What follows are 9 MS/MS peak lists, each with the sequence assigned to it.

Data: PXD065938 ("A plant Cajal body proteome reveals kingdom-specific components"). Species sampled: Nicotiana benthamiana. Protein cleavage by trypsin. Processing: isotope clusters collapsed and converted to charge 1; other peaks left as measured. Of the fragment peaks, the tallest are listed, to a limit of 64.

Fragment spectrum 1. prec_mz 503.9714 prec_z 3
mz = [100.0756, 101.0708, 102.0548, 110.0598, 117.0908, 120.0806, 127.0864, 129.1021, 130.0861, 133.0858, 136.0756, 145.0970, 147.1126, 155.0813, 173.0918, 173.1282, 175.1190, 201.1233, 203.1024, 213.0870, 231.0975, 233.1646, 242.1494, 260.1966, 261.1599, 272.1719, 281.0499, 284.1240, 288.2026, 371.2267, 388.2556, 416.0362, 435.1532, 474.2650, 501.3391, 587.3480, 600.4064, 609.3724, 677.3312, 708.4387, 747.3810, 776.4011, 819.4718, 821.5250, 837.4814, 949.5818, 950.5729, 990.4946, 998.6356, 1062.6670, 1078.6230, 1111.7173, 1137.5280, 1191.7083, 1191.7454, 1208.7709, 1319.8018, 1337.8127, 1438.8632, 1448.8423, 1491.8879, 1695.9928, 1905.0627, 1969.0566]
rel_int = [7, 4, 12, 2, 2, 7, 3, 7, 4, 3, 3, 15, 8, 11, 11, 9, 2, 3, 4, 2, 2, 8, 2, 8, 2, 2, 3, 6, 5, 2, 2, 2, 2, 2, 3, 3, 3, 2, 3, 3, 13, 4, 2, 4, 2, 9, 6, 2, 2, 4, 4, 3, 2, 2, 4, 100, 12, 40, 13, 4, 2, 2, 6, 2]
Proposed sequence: ATEPLRLEVIQLK, near certain
Explained peaks: 147.1126: y1, 260.1966: y2, 388.2556: y3, 501.3391: y4, 600.4064: y5, 998.6356: y8, 1111.7173: y9, 1208.7709: y10, 1337.8127: y11, 1438.8632: y12, 173.0918: b2, 129.1021: y1-H2O, 130.0861: y1-NH3, 371.2267: y3-NH3, 1191.7454: y10-NH3, 1319.8018: y11-H2O, 155.0813: b2-H2O, 284.1240: b3-H2O, 145.0970: a2, 203.1024: int. TE-CO, 213.0870: int. TE-H2O, 231.0975: int. TE, 242.1494: int. IQ, 609.3724: int. PLRLE, 708.4387: int. PLRLEV, 101.0708: immonium Q, 102.0548: immonium E

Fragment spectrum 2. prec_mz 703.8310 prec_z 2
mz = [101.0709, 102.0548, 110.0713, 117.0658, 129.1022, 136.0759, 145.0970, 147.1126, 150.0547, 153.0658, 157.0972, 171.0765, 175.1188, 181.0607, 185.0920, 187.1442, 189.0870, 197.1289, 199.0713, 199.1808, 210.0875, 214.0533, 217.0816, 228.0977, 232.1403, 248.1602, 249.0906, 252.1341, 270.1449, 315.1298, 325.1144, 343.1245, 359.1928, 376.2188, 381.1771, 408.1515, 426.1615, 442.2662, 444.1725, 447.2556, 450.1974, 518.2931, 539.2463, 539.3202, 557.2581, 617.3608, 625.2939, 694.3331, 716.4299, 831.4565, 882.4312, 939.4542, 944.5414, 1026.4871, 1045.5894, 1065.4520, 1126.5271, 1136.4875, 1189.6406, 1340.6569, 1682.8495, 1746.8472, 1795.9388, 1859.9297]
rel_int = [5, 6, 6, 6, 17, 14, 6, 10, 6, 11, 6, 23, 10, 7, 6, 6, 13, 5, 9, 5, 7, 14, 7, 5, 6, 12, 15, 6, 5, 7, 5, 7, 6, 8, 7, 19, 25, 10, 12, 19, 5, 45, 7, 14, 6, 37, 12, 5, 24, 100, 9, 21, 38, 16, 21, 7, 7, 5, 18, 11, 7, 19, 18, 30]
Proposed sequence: [Gln->pyro-Glu]-QPATSGGSITYEGR, very likely
Explained peaks: 175.1188: y1, 232.1403: y2, 625.2939: y5, 882.4312: y8, 939.4542: y9, 1026.4871: y10, 381.1771: b4, 450.1974: b5-H2O, 252.1341: a3, 101.0709: immonium Q, 102.0548: immonium E, 136.0759: immonium Y

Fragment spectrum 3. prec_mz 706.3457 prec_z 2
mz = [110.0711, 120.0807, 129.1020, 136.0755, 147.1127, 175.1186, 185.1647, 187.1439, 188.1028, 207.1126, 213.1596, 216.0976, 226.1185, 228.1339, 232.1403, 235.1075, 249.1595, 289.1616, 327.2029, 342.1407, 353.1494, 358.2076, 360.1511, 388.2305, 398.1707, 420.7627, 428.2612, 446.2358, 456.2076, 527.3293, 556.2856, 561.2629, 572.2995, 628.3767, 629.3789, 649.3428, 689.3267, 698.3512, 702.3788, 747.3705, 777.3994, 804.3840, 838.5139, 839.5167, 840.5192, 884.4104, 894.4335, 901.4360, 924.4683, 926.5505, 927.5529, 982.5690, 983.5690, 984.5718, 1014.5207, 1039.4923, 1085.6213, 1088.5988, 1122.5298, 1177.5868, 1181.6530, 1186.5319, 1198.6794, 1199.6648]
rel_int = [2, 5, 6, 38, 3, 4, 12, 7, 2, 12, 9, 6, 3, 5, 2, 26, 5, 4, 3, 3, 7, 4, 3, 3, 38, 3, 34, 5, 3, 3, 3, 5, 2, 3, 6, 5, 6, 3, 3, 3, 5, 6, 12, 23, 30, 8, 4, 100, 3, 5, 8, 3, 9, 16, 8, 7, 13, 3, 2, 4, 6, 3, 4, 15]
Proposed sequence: SFYLPGSVDANNK, near certain
Explained peaks: 147.1127: y1, 446.2358: y4, 561.2629: y5, 804.3840: y8, 901.4360: y9, 1014.5207: y10, 1177.5868: y11, 235.1075: b2, 398.1707: b3, 129.1020: y1-H2O, 884.4104: y9-NH3, 207.1126: a2, 456.2076: int. PGSVD, 120.0807: immonium F, 136.0755: immonium Y

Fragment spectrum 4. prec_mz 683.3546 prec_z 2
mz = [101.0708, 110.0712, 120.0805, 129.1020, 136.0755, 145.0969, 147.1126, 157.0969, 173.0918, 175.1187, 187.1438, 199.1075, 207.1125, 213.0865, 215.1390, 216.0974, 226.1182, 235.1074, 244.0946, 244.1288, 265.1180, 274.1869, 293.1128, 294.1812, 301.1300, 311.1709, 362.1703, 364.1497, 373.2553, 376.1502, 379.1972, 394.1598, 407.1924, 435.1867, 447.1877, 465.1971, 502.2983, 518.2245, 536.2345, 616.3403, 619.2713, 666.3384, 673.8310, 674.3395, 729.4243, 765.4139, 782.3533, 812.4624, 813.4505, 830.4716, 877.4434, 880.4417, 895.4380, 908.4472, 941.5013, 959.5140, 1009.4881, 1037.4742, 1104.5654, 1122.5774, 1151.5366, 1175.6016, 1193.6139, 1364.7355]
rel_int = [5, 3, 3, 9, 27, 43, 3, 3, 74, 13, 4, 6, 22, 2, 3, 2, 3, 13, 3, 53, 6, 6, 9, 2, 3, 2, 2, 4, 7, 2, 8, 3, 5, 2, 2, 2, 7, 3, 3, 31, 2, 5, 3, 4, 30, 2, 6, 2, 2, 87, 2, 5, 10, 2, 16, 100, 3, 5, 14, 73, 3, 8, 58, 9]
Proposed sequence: TAAYETLNEVVR, near certain
Explained peaks: 175.1187: y1, 274.1869: y2, 373.2553: y3, 502.2983: y4, 616.3403: y5, 729.4243: y6, 830.4716: y7, 959.5140: y8, 1122.5774: y9, 1193.6139: y10, 173.0918: b2, 244.1288: b3, 407.1924: b4, 536.2345: b5, 812.4624: y7-H2O, 813.4505: y7-NH3, 941.5013: y8-H2O, 1104.5654: y9-H2O, 1175.6016: y10-H2O, 226.1182: b3-H2O, 518.2245: b5-H2O, 619.2713: b6-H2O, 145.0969: a2, 379.1972: a4, 187.1438: int. TL-CO, 207.1125: int. AY-CO, 215.1390: int. TL, 216.0974: int. NE-CO, 235.1074: int. AY, 244.0946: int. NE, 265.1180: int. YE-CO, 293.1128: int. YE, 364.1497: int. AYE, 376.1502: int. YET-H2O, 394.1598: int. YET, 435.1867: int. AAYE, 465.1971: int. AYET, 136.0755: immonium Y

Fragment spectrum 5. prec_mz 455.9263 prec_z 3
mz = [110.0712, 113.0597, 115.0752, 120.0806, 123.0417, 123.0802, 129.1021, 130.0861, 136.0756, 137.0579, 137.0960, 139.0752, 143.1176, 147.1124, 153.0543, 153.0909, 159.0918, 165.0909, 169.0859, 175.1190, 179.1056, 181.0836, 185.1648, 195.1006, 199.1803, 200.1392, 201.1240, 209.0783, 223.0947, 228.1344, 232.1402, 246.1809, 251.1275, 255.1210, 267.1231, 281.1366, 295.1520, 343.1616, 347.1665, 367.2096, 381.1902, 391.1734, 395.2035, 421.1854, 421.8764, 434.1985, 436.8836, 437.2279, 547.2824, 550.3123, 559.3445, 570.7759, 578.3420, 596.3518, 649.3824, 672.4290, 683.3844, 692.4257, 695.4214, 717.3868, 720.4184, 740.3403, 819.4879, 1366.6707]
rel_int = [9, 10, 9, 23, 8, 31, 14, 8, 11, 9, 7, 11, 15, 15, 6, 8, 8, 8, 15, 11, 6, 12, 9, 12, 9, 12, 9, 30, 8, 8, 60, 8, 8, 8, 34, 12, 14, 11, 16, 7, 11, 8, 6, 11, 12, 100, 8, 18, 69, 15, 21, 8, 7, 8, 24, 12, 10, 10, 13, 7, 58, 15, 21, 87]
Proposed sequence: WLHLVAVLSDGR, near certain
Explained peaks: 175.1190: y1, 232.1402: y2, 347.1665: y3, 434.1985: y4, 547.2824: y5, 717.3868: y7, 437.2279: b3, 550.3123: b4, 649.3824: b5, 720.4184: b6, 819.4879: b7, 692.4257: a6, 683.3844: precursor^2+, 110.0712: immonium H, 159.0918: immonium W

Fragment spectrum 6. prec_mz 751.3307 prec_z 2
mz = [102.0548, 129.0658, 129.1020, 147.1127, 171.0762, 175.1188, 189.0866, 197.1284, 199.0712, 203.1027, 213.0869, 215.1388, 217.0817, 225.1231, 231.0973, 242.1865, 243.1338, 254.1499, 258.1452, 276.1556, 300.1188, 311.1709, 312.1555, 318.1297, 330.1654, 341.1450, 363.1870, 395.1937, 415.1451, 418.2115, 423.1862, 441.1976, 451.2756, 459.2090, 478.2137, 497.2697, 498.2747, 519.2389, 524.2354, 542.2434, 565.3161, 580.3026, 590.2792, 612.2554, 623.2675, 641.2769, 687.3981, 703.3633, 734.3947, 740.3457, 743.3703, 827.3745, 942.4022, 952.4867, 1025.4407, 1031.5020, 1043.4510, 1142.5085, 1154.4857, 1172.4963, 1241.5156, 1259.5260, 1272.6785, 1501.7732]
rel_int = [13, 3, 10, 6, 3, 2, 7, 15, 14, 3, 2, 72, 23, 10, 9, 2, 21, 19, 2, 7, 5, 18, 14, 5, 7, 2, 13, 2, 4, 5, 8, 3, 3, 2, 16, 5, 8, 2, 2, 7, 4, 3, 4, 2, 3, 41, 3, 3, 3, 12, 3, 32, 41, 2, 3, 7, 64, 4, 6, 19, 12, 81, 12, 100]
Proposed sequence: ELSETDSVYDSEK, near certain
Explained peaks: 147.1127: y1, 276.1556: y2, 363.1870: y3, 478.2137: y4, 641.2769: y5, 740.3457: y6, 827.3745: y7, 942.4022: y8, 1043.4510: y9, 1172.4963: y10, 1259.5260: y11, 243.1338: b2, 330.1654: b3, 459.2090: b4, 129.1020: y1-H2O, 258.1452: y2-H2O, 623.2675: y5-H2O, 1025.4407: y9-H2O, 1154.4857: y10-H2O, 1241.5156: y11-H2O, 225.1231: b2-H2O, 312.1555: b3-H2O, 441.1976: b4-H2O, 542.2434: b5-H2O, 102.0548: a1, 215.1388: a2, 189.0866: int. SE-CO, 199.0712: int. SE-H2O, 203.1027: int. ET-CO, 213.0869: int. ET-H2O, 217.0817: int. SE, 231.0973: int. ET, 300.1188: int. SET-H2O, 318.1297: int. SET

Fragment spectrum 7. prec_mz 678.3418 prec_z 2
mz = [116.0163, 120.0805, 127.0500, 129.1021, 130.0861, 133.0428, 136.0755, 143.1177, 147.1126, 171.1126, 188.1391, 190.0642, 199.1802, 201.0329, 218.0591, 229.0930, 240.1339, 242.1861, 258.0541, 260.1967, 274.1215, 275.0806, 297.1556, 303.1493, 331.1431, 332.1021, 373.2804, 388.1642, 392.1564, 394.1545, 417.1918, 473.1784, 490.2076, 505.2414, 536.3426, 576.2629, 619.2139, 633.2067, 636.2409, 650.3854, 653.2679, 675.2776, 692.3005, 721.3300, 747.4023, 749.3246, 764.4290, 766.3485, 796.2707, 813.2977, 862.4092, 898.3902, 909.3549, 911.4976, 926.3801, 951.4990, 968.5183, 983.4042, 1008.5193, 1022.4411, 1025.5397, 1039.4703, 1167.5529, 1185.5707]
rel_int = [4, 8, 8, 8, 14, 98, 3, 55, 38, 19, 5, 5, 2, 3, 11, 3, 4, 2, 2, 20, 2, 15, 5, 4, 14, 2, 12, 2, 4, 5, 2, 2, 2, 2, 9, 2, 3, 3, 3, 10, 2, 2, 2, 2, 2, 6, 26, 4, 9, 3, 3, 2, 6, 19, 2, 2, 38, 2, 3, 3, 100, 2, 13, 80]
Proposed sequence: GLC[Carbamidomethyl]GGFNNYLIK, near certain
Explained peaks: 147.1126: y1, 260.1967: y2, 373.2804: y3, 536.3426: y4, 650.3854: y5, 764.4290: y6, 911.4976: y7, 968.5183: y8, 1025.5397: y9, 1185.5707: y10, 171.1126: b2, 331.1431: b3, 388.1642: b4, 983.4042: b9, 129.1021: y1-H2O, 130.0861: y1-NH3, 242.1861: y2-H2O, 747.4023: y6-NH3, 951.4990: y8-NH3, 1008.5193: y9-NH3, 143.1177: a2, 303.1493: a3, 190.0642: int. C[Carbamidomethyl]G-CO, 218.0591: int. C[Carbamidomethyl]G, 229.0930: int. NN, 274.1215: int. LC[Carbamidomethyl], 275.0806: int. C[Carbamidomethyl]GG, 392.1564: int. NNY, 505.2414: int. NNYL, 120.0805: immonium F, 133.0428: immonium C(cam), 136.0755: immonium Y

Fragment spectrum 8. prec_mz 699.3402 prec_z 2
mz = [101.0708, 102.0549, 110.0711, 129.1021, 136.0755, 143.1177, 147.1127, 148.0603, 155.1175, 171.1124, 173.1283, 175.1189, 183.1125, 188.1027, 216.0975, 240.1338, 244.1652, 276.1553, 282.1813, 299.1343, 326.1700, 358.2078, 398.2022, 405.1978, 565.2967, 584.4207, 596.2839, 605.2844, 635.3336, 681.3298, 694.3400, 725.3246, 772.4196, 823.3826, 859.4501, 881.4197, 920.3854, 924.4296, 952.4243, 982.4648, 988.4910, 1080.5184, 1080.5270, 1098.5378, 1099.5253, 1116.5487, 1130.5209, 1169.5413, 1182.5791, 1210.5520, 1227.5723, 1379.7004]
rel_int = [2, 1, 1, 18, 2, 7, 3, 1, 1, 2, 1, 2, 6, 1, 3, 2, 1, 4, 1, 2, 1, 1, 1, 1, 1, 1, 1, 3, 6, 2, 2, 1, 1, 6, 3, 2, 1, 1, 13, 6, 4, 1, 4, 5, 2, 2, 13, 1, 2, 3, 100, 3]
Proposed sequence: GLPPIQEEEEKE, very likely
Explained peaks: 148.0603: y1, 276.1553: y2, 405.1978: y3, 920.3854: y7, 1130.5209: y9, 1227.5723: y10, 171.1124: b2, 1210.5520: y10-NH3, 605.2844: y10-H2O^2+, 143.1177: a2, 565.2967: int. PPIQE, 694.3400: int. PPIQEE, 101.0708: immonium Q, 102.0549: immonium E

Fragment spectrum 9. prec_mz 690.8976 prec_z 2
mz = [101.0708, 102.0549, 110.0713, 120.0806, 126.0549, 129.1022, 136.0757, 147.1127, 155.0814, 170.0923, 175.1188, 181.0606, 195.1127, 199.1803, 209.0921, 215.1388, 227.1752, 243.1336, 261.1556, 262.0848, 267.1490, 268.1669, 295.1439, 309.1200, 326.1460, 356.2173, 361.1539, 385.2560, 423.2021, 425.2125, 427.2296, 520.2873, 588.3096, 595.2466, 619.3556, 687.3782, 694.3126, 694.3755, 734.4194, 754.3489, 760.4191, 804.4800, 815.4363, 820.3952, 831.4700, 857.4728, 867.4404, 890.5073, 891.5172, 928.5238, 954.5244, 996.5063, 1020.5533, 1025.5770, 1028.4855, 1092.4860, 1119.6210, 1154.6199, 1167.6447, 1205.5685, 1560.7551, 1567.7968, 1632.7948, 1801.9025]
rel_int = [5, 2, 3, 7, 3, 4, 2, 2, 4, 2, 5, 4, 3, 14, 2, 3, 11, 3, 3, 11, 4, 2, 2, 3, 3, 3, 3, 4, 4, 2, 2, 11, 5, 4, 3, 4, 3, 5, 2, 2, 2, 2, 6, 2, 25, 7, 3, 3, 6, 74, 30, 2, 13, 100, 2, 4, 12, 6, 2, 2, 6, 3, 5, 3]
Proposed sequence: ILEPPPSYVPIR, near certain
Explained peaks: 175.1188: y1, 385.2560: y3, 831.4700: y7, 928.5238: y8, 1025.5770: y9, 1154.6199: y10, 227.1752: b2, 356.2173: b3, 199.1803: a2, 195.1127: int. PP, 215.1388: int. LE-CO, 243.1336: int. LE, 102.0549: immonium E, 136.0757: immonium Y